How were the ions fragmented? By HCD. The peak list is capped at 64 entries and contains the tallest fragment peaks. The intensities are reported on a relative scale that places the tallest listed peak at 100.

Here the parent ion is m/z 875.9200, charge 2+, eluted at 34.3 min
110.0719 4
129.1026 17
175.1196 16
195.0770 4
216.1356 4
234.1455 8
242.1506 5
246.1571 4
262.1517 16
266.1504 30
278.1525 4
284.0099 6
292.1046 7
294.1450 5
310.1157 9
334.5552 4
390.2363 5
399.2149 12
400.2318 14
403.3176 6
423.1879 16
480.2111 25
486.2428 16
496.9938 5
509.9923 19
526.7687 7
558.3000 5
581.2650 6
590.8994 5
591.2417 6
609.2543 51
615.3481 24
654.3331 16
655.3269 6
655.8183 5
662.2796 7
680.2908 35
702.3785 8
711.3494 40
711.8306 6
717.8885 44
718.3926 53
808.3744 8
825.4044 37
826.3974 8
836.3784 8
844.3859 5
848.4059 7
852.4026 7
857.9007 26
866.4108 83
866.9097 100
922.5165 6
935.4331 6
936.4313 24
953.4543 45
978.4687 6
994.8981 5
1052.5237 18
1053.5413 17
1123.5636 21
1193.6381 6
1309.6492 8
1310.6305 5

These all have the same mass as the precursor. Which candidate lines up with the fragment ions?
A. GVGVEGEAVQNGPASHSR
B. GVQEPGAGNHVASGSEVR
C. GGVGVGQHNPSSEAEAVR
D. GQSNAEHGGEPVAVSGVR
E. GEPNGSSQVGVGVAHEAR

A, which is GVGVEGEAVQNGPASHSR. b and y ions that find a matching peak: 13 for A, 1 for B, 2 for C, 1 for D and 2 for E.

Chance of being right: 0.90
Fragment annotation: Imm-H 110.0719, a(2) 129.1026, y(1) 175.1196, y(2) 262.1517, y(3) 399.2149, y(4) 486.2428, y(10)^2 526.7687, y(6) 654.3331, y(13)^2 655.3269, y(7) 711.3494, y(8)-NH3 808.3744, y(8) 825.4044, precursor-H2O^2 866.9097, y(9)-H2O 935.4331, y(9)-NH3 936.4313, y(9) 953.4543, y(10) 1052.5237, y(11) 1123.5636, y(13) 1309.6492